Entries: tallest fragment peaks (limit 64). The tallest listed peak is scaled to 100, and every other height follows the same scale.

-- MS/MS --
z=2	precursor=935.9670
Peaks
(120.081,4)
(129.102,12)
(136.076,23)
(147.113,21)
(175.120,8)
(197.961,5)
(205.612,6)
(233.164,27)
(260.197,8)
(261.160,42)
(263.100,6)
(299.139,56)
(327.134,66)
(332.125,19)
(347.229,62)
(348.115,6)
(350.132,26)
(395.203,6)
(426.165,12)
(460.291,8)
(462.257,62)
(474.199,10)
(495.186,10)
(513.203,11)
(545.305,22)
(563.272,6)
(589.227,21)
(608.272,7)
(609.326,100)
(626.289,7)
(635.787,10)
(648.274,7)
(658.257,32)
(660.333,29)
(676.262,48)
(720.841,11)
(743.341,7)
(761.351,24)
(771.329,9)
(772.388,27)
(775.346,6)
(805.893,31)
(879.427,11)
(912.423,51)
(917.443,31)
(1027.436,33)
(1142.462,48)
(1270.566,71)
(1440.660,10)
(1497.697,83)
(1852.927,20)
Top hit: LFIGGIKDDHDDEQLR, 99%
Modifications: none
Formula: C81H127N23O28
Calculated mass: 1869.9221 Da
Bond coverage: 11 of 15
Matched peaks: 120.081: immonium F, 175.120: y(1), 233.164: a(2), 261.160: b(2), 545.305: y(4), 635.787: y(10)++, 660.333: y(5), 720.841: y(12)++, 805.893: y(14)++, 879.427: y(15)++, 912.423: y(7), 1027.436: y(8), 1142.462: y(9), 1270.566: y(10), 1440.660: y(12), 1497.697: y(13)

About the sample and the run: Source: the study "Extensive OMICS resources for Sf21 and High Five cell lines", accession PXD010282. The study's record names Spodoptera frugiperda and Trichoplusia ni. Sample details: strain: High Five; material: cells; extract: tryptic peptides, high pH reversed-phase prefractionated; method: MaxQuant Andromeda peak list, HCD FTMS. Proteins were cut into peptides with trypsin. Note that fragments of known charge are reported as if singly charged.